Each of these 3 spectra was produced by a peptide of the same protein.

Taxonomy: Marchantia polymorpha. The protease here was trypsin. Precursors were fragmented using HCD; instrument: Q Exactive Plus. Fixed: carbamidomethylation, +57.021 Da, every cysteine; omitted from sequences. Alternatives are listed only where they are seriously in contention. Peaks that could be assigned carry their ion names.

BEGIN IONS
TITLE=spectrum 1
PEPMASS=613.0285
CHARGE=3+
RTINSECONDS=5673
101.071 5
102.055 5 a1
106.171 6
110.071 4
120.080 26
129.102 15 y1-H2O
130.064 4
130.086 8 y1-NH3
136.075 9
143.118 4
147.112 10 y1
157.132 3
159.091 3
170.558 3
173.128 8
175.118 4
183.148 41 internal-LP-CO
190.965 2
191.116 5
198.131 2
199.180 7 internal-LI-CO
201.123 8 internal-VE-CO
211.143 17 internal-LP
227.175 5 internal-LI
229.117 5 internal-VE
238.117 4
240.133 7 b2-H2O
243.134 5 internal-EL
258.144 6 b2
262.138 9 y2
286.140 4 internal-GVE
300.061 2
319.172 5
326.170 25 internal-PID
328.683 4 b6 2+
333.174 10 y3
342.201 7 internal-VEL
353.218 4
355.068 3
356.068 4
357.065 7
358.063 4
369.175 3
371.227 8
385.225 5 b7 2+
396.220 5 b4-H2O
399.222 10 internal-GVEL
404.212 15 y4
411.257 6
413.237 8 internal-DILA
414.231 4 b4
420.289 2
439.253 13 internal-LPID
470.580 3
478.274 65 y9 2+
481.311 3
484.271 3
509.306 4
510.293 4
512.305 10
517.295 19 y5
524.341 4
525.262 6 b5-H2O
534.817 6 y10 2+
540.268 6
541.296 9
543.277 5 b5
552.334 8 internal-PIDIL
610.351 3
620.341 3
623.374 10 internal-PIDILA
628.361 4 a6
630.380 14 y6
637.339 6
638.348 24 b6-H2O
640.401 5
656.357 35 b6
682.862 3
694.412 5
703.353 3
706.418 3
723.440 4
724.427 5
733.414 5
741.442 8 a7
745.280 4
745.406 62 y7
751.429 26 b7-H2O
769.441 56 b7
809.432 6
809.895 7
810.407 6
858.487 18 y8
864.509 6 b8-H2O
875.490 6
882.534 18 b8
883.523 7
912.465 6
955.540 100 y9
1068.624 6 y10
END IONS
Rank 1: EKGVELILPIDILAADK (confidence 0.99)

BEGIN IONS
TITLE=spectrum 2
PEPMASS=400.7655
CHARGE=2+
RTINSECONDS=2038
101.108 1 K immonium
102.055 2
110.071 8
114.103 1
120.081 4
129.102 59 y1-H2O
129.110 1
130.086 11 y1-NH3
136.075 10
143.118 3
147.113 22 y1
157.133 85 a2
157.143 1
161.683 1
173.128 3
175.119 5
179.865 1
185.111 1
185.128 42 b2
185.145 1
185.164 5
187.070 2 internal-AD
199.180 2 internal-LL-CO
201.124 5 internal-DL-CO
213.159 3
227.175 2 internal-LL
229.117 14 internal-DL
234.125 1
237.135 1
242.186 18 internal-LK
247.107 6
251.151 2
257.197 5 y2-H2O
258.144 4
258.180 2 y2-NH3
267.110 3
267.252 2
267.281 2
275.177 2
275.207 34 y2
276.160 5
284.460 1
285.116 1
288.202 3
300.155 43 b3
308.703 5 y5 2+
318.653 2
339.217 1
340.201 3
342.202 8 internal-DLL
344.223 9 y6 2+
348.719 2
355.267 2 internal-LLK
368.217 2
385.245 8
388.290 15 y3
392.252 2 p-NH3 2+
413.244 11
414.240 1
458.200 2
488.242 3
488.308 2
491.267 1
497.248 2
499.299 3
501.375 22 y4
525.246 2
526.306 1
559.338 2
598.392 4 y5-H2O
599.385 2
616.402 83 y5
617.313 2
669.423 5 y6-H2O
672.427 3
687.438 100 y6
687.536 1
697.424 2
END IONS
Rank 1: LADLLKK (confidence 0.99)

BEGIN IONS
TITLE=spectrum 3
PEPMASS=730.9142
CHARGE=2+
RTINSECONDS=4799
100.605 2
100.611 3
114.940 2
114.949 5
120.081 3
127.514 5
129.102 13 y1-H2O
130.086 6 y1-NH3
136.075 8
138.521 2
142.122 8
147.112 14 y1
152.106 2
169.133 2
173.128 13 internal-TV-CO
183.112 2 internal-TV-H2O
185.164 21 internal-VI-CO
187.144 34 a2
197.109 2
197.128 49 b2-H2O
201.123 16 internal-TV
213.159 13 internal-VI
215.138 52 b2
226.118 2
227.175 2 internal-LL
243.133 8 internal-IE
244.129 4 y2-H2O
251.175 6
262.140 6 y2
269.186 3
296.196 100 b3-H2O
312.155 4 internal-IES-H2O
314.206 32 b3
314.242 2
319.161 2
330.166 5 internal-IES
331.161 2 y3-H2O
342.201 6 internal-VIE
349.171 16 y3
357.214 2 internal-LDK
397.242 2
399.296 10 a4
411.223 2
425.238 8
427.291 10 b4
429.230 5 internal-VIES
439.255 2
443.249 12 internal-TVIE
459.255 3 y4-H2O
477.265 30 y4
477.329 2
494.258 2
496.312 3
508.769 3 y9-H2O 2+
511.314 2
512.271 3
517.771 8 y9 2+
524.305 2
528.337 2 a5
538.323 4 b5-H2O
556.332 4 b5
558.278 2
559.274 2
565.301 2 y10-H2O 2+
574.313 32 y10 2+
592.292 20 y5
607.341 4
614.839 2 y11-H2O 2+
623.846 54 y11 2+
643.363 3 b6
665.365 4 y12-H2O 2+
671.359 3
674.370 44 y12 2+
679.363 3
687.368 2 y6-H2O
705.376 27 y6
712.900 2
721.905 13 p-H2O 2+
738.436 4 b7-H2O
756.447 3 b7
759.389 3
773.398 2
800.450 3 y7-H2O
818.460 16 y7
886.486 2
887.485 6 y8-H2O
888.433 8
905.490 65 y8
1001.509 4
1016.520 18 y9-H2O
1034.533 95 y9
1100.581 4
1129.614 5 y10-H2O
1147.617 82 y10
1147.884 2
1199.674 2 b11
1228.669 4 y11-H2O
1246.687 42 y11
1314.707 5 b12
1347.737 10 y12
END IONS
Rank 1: ITVIESLLDKSDK (confidence 0.99)

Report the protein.
Phosphoglycerate kinase (AXG93_1543s1030, A0A176VXE6).

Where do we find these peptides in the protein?
LADLLKK (181-187), ITVIESLLDKSDK (304-316), EKGVELILPIDILAADK (357-373).

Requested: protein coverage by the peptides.
A total of 37 of 502 residues (7%).